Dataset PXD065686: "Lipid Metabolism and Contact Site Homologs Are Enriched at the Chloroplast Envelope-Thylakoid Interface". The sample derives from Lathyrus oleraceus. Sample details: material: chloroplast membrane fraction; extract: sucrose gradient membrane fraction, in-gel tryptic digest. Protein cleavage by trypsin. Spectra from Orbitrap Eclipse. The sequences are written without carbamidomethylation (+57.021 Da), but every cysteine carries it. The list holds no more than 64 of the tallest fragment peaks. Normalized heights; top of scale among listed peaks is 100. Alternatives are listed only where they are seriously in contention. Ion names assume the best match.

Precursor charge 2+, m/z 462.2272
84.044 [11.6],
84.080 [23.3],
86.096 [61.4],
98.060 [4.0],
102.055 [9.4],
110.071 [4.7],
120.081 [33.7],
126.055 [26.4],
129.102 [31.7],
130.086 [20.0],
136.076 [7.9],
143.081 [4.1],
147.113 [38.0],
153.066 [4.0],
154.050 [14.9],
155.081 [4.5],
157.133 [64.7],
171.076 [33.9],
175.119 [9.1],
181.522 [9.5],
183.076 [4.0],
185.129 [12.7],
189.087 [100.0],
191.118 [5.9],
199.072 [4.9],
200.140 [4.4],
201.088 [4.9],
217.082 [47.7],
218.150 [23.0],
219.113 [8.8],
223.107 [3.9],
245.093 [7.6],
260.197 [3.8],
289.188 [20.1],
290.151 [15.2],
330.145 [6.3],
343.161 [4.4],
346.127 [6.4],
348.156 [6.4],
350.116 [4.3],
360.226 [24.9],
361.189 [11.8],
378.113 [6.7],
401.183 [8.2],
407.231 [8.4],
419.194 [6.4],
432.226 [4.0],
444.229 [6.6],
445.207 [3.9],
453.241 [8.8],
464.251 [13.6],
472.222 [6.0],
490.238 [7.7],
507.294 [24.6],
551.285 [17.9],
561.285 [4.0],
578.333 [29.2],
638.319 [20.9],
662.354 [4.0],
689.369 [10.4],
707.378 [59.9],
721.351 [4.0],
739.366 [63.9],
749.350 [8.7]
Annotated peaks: {"84.044": "immonium E-H2O", "84.080": "immonium K-NH3", "102.055": "immonium E", "120.081": "immonium F", "129.102": "y1-H2O", "130.086": "y1-NH3", "143.081": "internal-AA", "147.113": "y1", "183.076": "internal-EA-H2O", "189.087": "a2", "191.118": "internal-AF-CO", "199.072": "b2-H2O", "200.140": "y2-H2O", "201.088": "internal-EA", "217.082": "b2", "218.150": "y2", "219.113": "internal-AF", "289.188": "y3", "290.151": "internal-AFA", "330.145": "internal-EAF-H2O", "346.127": "b3", "348.156": "internal-EAF", "360.226": "y4", "361.189": "internal-AFAA", "419.194": "internal-EAFA", "507.294": "y5", "578.333": "y6", "689.369": "y7-H2O", "707.378": "y7"}
ID: SEEAFAAAK [99%]
Modified residues: none | Chemical formula: C40H62N10O15 | Calculated mass: 922.4396 Da | Intensity explained: 55% | Cleavages seen: 7 of 8 | From protein: glutamate-1-semialdehyde 2,1-aminomutase (KIW84_050033, A0A9D4WIQ7) | Location: 54-62
Another precursor seems to contribute: ALTSSGPYK, charge 2, m/z 462.25; its peaks: b2 185.129, y3 407.231, y4 464.251, y5 551.285, y6 638.319, y7 739.366